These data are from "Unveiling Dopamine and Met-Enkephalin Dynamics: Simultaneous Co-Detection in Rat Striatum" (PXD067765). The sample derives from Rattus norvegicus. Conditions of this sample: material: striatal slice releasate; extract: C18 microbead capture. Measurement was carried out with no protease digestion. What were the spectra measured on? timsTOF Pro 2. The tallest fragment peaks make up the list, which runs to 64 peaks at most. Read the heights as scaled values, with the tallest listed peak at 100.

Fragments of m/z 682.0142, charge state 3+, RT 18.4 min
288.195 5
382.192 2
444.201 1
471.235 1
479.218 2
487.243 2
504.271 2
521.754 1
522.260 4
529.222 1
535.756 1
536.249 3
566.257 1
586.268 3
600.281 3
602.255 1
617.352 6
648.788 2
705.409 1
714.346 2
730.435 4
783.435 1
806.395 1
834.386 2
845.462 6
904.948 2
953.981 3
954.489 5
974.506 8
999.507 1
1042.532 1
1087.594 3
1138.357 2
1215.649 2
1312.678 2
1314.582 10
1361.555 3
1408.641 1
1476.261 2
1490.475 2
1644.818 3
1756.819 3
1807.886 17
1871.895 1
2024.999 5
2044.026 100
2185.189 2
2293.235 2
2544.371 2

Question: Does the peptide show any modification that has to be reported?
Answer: No reportable modification.

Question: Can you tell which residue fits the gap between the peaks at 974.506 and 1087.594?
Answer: The gap is 113.088, which matches leucine or isoleucine (L/I), residue mass 113.084.

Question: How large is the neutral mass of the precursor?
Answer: M = (m/z − 1.00728) × 3 = 2043.021 Da.

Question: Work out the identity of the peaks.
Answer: 288.195 [y2], 504.271 [y4], 617.352 [y5], 730.435 [y6], 845.462 [y7], 974.506 [y8], 1087.594 [y9], 1215.649 [y11], 1644.818 [y15], 1807.886 [y16], 953.981 [y17(2+)], 714.346 [b6], 479.218 [b9(2+)], 535.756 [b10(2+)], 600.281 [b11(2+)], 1314.582 [b12], 1756.819 [b16], 487.243 [y4-17], 1312.678 [y12-18], 648.788 [b12-18(2+)], 2044.026 [precursor], 471.235 [int. IEDI], 954.489 [y17(2+)+i]

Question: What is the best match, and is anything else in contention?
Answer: HVYEGKDGAIEDIITDLR [0.99]

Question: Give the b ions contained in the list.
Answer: b6, b9, b10, b11, b12 and b16.

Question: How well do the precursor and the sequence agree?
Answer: The calculated m/z equals 682.0164; accordingly, the error equals -3.2 ppm.

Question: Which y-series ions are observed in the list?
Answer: y2, y4, y5, y6, y7, y8, y9, y11, y15, y16 and y17.